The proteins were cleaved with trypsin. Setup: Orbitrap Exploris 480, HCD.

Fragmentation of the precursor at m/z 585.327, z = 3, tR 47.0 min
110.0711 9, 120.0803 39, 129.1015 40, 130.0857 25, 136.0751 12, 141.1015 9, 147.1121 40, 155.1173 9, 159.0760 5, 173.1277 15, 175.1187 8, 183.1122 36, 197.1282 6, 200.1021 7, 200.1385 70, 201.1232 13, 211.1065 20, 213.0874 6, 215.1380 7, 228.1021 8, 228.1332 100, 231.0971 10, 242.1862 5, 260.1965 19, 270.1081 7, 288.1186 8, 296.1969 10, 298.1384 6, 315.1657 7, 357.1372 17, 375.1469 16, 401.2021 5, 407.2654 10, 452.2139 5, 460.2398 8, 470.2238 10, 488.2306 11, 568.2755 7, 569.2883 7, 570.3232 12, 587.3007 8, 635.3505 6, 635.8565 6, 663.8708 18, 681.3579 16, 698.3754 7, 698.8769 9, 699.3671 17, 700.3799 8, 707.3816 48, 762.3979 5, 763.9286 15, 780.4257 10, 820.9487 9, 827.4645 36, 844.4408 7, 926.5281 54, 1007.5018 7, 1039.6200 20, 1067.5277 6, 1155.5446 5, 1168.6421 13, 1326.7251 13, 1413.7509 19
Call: INISGTEIVKEYFLK (99%)
Modifications: none
Monoisotopic mass: 1752.9662 Da
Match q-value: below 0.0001
Fragment matches: 120.0803 imm F, 129.1015 y1-H2O, 130.0857 y1-NH3, 136.0751 imm Y, 147.1121 y1, 159.0760 internal-GT, 173.1277 internal-IS-CO, 183.1122 internal-IS-H2O, 200.1385 a2, 201.1232 internal-IS, 211.1065 b2-NH3, 213.0874 internal-TE-H2O, 228.1332 b2, 231.0971 internal-TE, 242.1862 y2-H2O, 260.1965 y2, 270.1081 internal-GTE-H2O, 288.1186 internal-GTE, 315.1657 internal-NIS, 375.1469 internal-SGTE, 401.2021 internal-GTEI, 407.2654 y3, 568.2755 internal-KEYF, 569.2883 b6-NH3, 570.3232 y4, 635.3505 y10++, 635.8565 y10++ isotope, 663.8708 y11++, 681.3579 y5-H2O, 698.3754 y12-H2O++, 698.8769 y12-NH3++, 699.3671 y5, 707.3816 y12++, 763.9286 y13++, 820.9487 y14++, 827.4645 y6, 926.5281 y7, 1039.6200 y8, 1168.6421 y9, 1326.7251 y11, 1413.7509 y12